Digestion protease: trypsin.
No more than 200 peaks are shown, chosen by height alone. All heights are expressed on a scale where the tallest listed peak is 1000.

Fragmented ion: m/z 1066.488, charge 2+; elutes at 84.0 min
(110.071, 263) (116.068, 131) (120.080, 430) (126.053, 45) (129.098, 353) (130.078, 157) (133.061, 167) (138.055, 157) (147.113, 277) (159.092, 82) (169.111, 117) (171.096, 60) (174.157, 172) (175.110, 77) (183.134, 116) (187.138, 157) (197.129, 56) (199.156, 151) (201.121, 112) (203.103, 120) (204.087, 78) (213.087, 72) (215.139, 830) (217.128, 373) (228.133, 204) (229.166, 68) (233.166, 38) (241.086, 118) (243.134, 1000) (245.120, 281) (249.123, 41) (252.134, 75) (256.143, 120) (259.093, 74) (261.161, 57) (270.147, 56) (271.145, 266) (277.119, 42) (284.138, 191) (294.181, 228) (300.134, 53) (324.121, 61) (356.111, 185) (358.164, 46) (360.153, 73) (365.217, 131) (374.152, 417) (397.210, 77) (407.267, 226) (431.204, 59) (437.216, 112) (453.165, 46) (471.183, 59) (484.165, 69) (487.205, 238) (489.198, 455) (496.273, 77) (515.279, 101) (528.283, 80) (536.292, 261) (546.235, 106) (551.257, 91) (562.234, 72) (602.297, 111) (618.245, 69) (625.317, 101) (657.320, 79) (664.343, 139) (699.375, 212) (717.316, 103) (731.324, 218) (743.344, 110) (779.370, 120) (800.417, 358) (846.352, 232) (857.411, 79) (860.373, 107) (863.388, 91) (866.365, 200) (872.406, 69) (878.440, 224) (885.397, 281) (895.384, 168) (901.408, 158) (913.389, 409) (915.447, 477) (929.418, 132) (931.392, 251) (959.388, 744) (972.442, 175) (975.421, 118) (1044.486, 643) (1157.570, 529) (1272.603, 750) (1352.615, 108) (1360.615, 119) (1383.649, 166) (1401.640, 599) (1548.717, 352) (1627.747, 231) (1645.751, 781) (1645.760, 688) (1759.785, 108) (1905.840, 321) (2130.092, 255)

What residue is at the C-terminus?
K (lysine).

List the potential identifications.
IEEDPFEN(deam)LEDTYELFK (prob. 0.99)

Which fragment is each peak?
147.113 -> y1; 294.181 -> y2; 407.267 -> y3; 699.375 -> y5; 800.417 -> y6; 915.447 -> y7; 1044.486 -> y8; 1157.570 -> y9; 1272.603 -> y10; 1401.640 -> y11; 1548.717 -> y12; 1645.760 -> y13; 243.134 -> b2; 487.205 -> b4; 731.324 -> b6; 860.373 -> b7; 1383.649 -> y11-H2O; 1627.747 -> y13-H2O; 215.139 -> a2; 360.153 -> internal DPF; 489.198 -> internal EDPF; 120.080 -> imm. F

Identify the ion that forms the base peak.
The signal at m/z 243.134 corresponds to b2, namely the first 2 residues (IE), charge 1+.

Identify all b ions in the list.
b2, b4, b6 and b7.

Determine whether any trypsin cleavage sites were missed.
No.